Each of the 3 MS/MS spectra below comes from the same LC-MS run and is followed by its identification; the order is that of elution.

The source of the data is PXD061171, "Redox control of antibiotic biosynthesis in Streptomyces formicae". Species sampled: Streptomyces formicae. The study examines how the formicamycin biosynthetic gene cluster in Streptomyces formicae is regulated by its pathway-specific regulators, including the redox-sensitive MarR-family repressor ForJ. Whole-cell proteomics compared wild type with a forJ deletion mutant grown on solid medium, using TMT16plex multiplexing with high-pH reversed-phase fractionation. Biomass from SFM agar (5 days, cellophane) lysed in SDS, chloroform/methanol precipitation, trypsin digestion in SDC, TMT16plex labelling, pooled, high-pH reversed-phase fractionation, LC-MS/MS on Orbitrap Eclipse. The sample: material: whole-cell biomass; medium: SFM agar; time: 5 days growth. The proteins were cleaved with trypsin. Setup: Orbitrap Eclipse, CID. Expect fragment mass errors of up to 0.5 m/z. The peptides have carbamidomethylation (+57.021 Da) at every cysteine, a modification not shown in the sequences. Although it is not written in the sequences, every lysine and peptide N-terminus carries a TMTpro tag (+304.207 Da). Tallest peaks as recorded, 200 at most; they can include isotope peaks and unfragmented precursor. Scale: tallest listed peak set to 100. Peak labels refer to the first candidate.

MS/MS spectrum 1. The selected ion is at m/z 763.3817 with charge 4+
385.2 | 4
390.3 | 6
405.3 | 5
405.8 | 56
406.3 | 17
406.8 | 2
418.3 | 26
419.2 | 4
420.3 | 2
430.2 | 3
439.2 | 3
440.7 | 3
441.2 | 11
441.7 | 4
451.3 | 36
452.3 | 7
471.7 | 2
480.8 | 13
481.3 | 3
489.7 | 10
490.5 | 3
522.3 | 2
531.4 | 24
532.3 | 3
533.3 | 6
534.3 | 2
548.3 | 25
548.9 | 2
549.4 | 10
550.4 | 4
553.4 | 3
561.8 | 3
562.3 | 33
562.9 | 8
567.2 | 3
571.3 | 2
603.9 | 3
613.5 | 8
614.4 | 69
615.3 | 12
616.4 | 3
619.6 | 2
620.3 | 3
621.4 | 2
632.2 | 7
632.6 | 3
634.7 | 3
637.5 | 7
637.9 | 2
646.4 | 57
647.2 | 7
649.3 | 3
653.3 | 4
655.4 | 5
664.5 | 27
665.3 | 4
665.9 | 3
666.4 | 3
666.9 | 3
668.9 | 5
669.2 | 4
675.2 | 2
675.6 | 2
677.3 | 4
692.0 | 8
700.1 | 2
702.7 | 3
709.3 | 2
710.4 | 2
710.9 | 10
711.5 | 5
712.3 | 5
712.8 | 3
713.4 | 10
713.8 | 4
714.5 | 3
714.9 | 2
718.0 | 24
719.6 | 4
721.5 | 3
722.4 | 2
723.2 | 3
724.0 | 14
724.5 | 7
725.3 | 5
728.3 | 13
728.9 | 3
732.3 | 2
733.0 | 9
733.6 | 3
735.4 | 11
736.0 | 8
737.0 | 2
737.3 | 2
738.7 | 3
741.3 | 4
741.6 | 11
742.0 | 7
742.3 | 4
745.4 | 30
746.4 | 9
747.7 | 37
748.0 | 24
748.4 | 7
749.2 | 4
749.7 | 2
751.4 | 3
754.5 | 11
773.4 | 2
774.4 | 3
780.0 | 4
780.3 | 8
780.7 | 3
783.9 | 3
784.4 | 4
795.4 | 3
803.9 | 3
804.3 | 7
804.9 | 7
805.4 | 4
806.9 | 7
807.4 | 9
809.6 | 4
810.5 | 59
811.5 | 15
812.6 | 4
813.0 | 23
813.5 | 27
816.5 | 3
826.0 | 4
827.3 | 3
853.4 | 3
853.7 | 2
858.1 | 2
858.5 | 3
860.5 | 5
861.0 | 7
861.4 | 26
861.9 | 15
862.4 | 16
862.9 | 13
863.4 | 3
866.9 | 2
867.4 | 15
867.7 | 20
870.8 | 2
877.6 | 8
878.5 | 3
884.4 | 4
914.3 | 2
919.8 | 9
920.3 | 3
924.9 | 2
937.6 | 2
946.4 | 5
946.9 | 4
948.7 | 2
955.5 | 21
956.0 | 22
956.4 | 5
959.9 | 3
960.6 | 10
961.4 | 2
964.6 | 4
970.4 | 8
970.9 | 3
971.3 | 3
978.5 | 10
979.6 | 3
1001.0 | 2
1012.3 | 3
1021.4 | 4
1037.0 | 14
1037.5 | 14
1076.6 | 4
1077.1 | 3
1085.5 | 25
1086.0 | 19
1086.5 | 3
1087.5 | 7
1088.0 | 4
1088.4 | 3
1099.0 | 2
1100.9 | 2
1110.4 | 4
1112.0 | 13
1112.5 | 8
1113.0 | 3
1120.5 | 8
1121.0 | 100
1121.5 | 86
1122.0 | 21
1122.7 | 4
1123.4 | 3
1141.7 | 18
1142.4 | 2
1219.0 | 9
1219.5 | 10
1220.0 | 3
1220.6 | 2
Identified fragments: 451.3 y1, 614.4 y2, 713.4 y3, 810.5 y4, 405.8 y4++, 754.5 y11++, 955.5 y14++, 1037.0 y15++, 533.3 b2, 620.3 b3, 877.6 b6, 978.5 b7, 1141.7 b8, 970.4 b15++, 1085.5 b17++, 1121.0 b18++, 1219.0 b20++, 960.6 b7-H2O, 452.3 y1 isotope, 534.3 b2 isotope, 615.3 y2 isotope, 811.5 y4 isotope, 878.5 b6 isotope, 961.4 b7-H2O isotope, 979.6 b7 isotope
Assignment: DISGSLTYWDTSDATTEAPVYK with a sodium ion in place of a proton (+21.982 Da); the site is not settled (90%)

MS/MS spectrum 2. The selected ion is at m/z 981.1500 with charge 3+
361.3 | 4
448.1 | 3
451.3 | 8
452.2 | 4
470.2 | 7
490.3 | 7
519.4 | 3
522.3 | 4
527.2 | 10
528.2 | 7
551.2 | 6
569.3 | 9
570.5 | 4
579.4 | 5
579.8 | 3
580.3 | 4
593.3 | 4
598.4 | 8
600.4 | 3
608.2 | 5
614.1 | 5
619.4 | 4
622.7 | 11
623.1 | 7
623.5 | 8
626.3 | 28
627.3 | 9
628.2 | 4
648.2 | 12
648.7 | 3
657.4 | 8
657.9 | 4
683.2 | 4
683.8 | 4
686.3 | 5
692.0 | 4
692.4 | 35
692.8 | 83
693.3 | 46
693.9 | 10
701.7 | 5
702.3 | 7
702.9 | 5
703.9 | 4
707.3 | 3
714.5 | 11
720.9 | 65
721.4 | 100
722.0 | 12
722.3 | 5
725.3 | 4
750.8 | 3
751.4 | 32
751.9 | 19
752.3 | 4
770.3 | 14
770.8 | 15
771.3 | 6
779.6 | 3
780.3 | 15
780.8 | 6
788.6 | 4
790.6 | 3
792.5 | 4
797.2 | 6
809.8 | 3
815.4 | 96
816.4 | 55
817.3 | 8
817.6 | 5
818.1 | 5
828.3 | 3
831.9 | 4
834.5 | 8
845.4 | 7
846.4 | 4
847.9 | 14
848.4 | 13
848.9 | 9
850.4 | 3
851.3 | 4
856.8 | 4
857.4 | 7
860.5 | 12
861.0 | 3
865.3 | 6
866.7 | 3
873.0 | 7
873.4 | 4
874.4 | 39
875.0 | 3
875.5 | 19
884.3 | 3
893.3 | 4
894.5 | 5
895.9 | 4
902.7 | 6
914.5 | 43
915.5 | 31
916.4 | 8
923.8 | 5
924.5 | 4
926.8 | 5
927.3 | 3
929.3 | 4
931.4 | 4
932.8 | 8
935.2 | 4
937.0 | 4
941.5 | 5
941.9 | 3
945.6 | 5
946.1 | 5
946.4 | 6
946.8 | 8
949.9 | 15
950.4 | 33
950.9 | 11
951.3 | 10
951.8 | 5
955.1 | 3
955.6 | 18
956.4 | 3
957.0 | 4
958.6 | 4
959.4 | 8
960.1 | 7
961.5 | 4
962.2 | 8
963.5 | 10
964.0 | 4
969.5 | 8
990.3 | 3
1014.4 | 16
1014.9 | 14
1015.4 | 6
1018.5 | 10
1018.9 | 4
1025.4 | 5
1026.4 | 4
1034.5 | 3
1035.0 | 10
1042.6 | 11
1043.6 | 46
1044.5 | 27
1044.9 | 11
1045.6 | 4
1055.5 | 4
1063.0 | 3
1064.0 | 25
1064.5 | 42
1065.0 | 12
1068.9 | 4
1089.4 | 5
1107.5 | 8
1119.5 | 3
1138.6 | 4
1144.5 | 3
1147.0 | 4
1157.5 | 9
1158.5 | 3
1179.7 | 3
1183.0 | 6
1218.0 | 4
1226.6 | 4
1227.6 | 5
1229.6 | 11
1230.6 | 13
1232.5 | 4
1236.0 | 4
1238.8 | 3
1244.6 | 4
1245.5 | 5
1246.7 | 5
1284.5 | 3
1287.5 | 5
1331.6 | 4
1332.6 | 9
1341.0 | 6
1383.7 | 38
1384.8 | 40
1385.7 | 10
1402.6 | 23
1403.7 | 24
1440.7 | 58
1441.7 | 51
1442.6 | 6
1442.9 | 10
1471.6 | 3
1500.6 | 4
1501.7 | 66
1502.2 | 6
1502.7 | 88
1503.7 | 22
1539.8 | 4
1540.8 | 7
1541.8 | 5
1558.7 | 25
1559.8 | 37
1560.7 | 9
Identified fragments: 361.3 y3, 490.3 y4, 619.4 y5, 815.4 y7, 914.5 y8, 1043.6 y9, 1229.6 y10, 1383.7 y12, 692.8 y12++, 1440.7 y13, 720.9 y13++, 1539.8 y14, 770.3 y14++, 1035.0 y20++, 714.5 b3, 874.4 b4, 1042.6 b6, 1157.5 b7, 1244.6 b8, 1331.6 b9, 1402.6 b10, 1501.7 b11, 751.4 b11++, 1558.7 b12, 949.9 b15++, 1014.4 b16++, 1064.0 b17++, 847.9 b14-H2O++, 816.4 y7 isotope, 915.5 y8 isotope, 1044.5 y9 isotope, 1158.5 b7 isotope, 1403.7 b10 isotope, 1441.7 y13 isotope
Assignment: FVYCPADSSAVGPGWEVPVEEVSR (99%)
Precursor error: -0.2 ppm
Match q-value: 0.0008

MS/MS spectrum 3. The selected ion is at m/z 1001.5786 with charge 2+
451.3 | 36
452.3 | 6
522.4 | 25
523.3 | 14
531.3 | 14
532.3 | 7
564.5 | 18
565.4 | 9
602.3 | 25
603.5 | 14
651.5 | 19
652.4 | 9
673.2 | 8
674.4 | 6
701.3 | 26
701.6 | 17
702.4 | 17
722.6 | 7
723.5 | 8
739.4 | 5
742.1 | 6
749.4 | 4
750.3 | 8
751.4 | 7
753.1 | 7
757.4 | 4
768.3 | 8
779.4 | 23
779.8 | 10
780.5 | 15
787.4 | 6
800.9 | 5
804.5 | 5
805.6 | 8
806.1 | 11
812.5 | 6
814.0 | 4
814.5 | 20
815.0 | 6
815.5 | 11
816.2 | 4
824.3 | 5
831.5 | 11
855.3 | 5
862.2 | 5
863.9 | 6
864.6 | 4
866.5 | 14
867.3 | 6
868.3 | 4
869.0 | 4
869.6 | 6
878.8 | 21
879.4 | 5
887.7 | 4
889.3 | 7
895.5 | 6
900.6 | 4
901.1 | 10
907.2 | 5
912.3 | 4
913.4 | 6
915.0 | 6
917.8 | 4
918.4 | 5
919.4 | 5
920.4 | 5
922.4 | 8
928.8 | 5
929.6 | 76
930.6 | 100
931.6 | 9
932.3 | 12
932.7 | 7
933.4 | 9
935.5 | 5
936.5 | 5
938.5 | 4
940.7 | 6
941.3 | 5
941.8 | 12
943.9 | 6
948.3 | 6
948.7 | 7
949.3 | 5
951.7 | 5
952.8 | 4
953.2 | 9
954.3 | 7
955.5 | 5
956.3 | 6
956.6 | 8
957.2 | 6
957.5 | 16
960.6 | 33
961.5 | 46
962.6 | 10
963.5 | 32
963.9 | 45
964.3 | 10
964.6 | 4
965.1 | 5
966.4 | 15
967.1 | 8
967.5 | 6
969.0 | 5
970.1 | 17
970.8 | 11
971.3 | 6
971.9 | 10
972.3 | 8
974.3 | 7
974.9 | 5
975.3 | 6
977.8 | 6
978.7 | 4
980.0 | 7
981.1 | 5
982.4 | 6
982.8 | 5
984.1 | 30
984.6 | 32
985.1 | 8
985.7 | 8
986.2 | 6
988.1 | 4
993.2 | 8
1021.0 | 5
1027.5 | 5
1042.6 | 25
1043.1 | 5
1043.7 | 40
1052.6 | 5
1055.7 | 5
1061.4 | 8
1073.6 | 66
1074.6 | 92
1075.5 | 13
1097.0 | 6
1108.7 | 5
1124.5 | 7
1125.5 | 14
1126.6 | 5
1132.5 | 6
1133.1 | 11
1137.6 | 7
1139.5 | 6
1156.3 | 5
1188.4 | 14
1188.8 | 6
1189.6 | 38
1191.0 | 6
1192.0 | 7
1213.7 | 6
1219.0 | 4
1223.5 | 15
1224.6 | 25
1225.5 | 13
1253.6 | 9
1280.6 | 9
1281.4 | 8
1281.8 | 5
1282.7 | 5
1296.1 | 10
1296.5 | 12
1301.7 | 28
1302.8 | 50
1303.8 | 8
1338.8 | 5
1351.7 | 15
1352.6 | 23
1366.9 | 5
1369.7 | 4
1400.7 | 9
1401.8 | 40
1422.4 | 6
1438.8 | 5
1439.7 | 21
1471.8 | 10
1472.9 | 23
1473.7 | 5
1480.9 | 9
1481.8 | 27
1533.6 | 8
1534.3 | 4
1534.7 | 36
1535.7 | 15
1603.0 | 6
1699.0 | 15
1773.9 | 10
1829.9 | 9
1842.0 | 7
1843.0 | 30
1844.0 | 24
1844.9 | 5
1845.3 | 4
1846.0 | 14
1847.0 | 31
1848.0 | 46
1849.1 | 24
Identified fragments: 522.4 y4, 960.6 y8, 1073.6 y9, 1301.7 y11, 651.5 y11++, 1400.7 y12, 1471.8 y13, 531.3 b2, 602.3 b3, 701.3 b4, 814.5 b5, 929.6 b6, 1042.6 b7, 1480.9 b11
Assignment: PEAVIDLPLIDLFSR (99%)
Precursor error: -2.2 ppm
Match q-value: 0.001